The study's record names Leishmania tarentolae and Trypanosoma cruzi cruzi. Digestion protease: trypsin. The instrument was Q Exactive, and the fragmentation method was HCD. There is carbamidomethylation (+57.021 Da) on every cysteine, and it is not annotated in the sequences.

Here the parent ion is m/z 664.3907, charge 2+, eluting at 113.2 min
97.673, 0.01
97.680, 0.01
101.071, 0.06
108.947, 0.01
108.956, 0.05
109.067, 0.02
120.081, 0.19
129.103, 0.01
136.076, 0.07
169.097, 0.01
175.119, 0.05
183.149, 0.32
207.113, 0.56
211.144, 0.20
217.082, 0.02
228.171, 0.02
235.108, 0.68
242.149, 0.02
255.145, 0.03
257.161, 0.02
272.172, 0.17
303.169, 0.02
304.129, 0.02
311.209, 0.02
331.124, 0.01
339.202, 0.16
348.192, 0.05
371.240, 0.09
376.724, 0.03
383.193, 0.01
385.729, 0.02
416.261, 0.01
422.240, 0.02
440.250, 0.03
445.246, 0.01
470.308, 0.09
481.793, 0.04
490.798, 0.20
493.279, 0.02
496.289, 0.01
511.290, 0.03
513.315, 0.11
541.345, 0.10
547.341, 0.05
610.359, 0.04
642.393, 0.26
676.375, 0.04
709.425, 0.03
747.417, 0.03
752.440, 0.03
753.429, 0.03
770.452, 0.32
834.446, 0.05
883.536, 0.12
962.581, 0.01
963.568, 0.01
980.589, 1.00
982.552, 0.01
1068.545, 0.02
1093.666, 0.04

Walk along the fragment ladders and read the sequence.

Given a precursor m/z of 664.3907 and a charge of 2+, the neutral mass equals 1326.767 Da.

With water plus a proton (19.018) as the starting point, the y ladder from the C-terminus reads:
y1 175.119: +156.101 = R
y2 272.172: +97.053 = P
y3 371.240: +99.068 = V
y4 470.308: +99.068 = V
y5 541.345: +71.037 = A
y6 642.393: +101.048 = T
y7 770.452: +128.059 = Q
y8 883.536: +113.084 = L/I
y9 980.589: +97.053 = P
y10 1093.666: +113.077 = L/I
Difference between MH+ and the last y ion: 234.11 = a mass that would fit A + Y, or F + S, or H + P

From the N-terminus, the b series, with one proton (1.007) as its origin:
b2 235.108: +234.101 = a mass that would fit A + Y, or F + S, or H + P
b3 348.192: +113.084 = L/I
b4 445.246: +97.054 = P

Result: [gap 234.101]LPLQTAVVPR, incomplete where a mass is shown. I and L are not distinguished.

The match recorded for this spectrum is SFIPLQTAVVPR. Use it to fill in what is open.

SF weighs 234.100, for the gap of 234.101.
Whole peptide: calculated 1326.766 Da, measured 1326.767.

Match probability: 0.99
Assigned peaks: 175.119 is y1, 272.172 is y2, 371.240 is y3, 470.308 is y4, 541.345 is y5, 642.393 is y6, 770.452 is y7, 385.729 is y7^2, 883.536 is y8, 980.589 is y9, 490.798 is y9^2, 1093.666 is y10, 547.341 is y10^2, 235.108 is b2, 348.192 is b3, 445.246 is b4, 255.145 is y2-NH3, 752.440 is y7-H2O, 753.429 is y7-NH3, 376.724 is y7-H2O^2, 962.581 is y9-H2O, 963.568 is y9-NH3, 481.793 is y9-H2O^2, 207.113 is a2, 183.149 is internal IP-CO, 211.144 is internal IP, 242.149 is internal LQ, 339.202 is internal PLQ, 440.250 is internal PLQT, 511.290 is internal PLQTA, 610.359 is internal PLQTAV, 101.071 is Q immonium, 120.081 is F immonium